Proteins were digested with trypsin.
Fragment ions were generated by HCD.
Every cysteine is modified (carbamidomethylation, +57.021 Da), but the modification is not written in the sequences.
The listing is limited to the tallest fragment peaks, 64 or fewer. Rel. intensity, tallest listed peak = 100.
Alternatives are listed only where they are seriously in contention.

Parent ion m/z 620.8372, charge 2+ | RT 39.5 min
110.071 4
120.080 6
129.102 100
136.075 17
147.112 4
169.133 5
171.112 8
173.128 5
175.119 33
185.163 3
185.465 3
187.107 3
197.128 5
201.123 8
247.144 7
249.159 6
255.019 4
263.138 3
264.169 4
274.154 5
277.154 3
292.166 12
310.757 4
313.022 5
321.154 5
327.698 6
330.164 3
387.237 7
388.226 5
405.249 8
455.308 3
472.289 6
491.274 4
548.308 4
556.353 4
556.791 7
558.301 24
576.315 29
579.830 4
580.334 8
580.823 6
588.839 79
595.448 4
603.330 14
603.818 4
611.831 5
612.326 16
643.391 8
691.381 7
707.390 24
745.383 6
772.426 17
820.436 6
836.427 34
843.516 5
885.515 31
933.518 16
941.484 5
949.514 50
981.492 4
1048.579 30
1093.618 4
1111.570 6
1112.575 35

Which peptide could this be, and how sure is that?
KYLESLM(ox)GKR - 0.99

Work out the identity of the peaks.
y_1 (175.119); y_6 (707.390); y_7 (836.427); y_8 (949.514); y_9 (1112.575); y_9++ (556.791); b_2 (292.166); b_3 (405.249); y_5-CH4SO (556.353); y_5-NH3 (603.330); y_6-CH4SO (643.391); y_7-CH4SO (772.426); y_8-CH4SO (885.515); y_9-CH4SO (1048.579); b_2-H2O (274.154); b_3-H2O (387.237); b_3-NH3 (388.226); a_2 (264.169); p-CH4SO++ (588.839); p-H2O++ (611.831); p-NH3++ (612.326); int LES (330.164); imm. Y (136.075)

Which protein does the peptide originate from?
VIP peptides (VIP, P01282), residues 101 to 110.

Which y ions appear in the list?
y1, y6, y7, y8 and y9.